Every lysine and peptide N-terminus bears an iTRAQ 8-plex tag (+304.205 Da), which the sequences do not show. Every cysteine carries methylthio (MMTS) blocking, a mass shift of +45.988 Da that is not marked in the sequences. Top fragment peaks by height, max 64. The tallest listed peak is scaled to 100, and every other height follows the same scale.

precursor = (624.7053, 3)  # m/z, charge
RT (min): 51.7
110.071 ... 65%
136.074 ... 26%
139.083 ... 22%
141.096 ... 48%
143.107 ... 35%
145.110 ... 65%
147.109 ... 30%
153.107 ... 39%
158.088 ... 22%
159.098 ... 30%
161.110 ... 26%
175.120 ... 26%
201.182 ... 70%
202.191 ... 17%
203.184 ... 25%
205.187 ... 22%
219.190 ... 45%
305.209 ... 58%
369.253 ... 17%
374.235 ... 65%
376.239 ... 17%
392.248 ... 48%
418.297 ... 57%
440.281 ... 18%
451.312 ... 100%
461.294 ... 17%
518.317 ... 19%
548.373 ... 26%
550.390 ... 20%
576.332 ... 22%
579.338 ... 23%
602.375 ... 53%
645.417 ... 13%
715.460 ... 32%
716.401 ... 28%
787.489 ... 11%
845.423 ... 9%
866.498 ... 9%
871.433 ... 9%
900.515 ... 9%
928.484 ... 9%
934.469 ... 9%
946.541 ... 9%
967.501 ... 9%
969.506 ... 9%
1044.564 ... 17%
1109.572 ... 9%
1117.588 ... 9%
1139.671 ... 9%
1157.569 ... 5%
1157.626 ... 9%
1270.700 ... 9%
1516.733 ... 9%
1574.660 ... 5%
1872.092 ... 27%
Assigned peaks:
m/z 175.120: y1 +R
m/z 579.338: y4 +QIY
m/z 716.401: y5 +H
m/z 900.515: y7 +LA
m/z 1044.564: y9 +GS
m/z 1157.626: y10 +L
m/z 392.248: b1 +S
m/z 602.375: b3 +PI
m/z 715.460: b4 +L
m/z 461.294: a2
m/z 110.071: imm. H
m/z 136.074: imm. Y
Shortlist:
1. SPILLGSLAHQIYR (confidence 0.90)
Elemental formula: C79[13C]7H142N23[15N]O22
Calculated monoisotopic mass: 1871.0936 Da
Cleavages seen: 8 of 13
Protein's organism: Homo sapiens
Order taken from the database: P2-I3, G6-S7, L8-A9, Q11-Y13

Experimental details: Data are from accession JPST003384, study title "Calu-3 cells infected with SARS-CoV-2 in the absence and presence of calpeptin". Species sampled: Homo sapiens. Sample conditions: strain: Calu-3; material: cells. The digesting enzyme was trypsin. The instrument was TripleTOF 5600.